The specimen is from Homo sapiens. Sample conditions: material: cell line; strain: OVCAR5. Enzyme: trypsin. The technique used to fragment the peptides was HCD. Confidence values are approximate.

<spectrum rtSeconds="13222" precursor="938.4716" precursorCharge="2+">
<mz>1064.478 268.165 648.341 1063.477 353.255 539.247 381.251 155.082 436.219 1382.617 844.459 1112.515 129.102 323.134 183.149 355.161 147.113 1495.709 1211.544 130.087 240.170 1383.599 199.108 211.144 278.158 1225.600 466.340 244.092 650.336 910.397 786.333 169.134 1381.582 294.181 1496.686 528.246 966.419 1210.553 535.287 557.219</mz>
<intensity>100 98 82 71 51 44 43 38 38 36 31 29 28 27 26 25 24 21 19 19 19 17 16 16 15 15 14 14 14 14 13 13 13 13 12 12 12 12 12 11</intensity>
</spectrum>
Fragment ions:
129.102 y1-H2O+
130.087 y1-NH3+
147.113 y1+
183.149 a2+
211.144 b2+
240.170 a3+
268.165 b3+
278.158 y2+
353.255 a4+
381.251 b4+
528.246 internal PGPFE
966.419 y8+
1063.477 y9+
1210.553 y10+
1382.617 y12+
Matches:
#1 LPGLLGN(+0.98)FPGPFEEEMK 75%
#2 LPGLLGNFPGPFEEEMK at M+1 15%
A deamidated peptide is hard to tell from a heavier isotope of the unmodified one.
Protein: Acid ceramidase (ASAH1, Q13510); Residues: 101-117; Taxon: Homo sapiens